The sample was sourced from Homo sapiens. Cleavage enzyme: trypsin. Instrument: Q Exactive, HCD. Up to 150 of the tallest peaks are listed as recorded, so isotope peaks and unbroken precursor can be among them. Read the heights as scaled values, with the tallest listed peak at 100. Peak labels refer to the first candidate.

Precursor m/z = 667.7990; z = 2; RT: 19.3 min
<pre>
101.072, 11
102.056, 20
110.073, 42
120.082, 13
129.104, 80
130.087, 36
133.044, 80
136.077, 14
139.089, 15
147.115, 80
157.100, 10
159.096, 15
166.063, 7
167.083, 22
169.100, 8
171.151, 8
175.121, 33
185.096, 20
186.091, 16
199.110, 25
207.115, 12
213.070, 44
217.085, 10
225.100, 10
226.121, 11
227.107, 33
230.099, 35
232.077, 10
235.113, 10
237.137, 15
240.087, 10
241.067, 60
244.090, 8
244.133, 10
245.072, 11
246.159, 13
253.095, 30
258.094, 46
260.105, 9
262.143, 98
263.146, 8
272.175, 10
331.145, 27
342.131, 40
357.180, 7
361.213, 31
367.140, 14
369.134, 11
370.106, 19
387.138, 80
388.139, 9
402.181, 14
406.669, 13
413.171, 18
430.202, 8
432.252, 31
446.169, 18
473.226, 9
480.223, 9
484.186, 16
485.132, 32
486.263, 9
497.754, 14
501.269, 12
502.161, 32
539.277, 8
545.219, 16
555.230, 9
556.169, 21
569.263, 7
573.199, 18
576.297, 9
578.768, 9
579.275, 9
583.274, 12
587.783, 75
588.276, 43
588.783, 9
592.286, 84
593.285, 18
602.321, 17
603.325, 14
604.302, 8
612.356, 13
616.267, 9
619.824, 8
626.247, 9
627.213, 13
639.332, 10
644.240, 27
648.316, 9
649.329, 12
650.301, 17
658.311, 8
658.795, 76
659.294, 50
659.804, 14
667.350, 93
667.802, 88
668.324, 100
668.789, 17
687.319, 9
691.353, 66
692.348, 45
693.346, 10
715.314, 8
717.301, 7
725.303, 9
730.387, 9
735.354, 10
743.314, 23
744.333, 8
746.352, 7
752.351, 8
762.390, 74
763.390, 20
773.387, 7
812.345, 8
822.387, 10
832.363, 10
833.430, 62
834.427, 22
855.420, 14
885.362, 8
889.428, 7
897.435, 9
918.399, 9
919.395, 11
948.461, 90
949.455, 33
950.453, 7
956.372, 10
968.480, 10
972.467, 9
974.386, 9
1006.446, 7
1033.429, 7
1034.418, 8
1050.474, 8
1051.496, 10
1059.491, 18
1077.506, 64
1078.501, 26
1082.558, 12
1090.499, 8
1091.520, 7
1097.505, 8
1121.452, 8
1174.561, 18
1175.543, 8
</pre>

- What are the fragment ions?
  E immonium	102.056
y_1-H2O	129.104
y_1-NH3	130.087
a_1	133.044
y_1	147.115
internal-PE-CO	199.110
internal-PE	227.107
a_2	230.099
internal-C[Carbamidomethyl]A	232.077
b_2-H2O	240.087
y_2-H2O	244.133
b_2	258.094
y_2	262.143
y_2 isotope	263.146
internal-DAAV	357.180
y_3	361.213
b_3-H2O	369.134
b_3	387.138
b_3 isotope	388.139
internal-PEDA	413.171
y_4	432.252
b_4	502.161
b_5	573.199
y_11-H2O++	578.768
y_11-H2O++ isotope	579.275
y_11++	587.783
y_5	592.286
y_5 isotope	593.285
b_6	644.240
precursor-H2O++	658.795
precursor-H2O++ isotope	659.294
precursor++	667.802
y_6	691.353
a_7	715.314
b_7-H2O	725.303
b_7	743.314
y_7	762.390
y_7 isotope	763.390
y_8	833.430
y_8 isotope	834.427
y_9	948.461
b_9-H2O	956.372
b_9	974.386
y_10-H2O	1059.491
y_10	1077.506
y_10 isotope	1078.501
y_11	1174.561

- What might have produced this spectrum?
  C[Carbamidomethyl]PEDAAVC[Carbamidomethyl]AVDK
Posterior probability: 99%
Other candidates: nothing close